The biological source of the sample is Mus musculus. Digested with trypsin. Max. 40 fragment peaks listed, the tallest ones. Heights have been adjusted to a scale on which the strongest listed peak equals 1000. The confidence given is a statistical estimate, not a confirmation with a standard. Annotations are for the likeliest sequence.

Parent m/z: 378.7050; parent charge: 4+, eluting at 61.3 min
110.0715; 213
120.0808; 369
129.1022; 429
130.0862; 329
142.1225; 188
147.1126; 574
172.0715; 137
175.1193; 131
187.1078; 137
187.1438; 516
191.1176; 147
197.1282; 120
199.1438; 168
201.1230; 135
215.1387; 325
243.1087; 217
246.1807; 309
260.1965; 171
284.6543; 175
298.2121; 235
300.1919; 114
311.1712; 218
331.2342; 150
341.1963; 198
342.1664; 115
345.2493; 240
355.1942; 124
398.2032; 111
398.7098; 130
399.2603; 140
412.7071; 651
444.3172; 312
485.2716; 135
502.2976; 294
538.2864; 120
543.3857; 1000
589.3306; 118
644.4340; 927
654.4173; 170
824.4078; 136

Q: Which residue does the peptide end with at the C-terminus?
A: Lysine, K.

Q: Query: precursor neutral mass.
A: In daltons, 1510.791, from (m/z − 1.00728) × 4.

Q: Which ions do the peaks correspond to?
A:
110.0715 → imm H
129.1022 → y1-H2O+
130.0862 → y1-NH3+
147.1126 → y1+
243.1087 → int(GNA)
260.1965 → y2+
331.2342 → y3+
355.1942 → b6++
412.7071 → b7++
485.2716 → y5-NH3+
502.2976 → y5+
589.3306 → y6+
824.4078 → b7+

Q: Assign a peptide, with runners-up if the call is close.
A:
  GKHC(cam)ILDVSGNAIK (confidence 99%)

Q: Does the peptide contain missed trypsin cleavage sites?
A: 1, located after K2.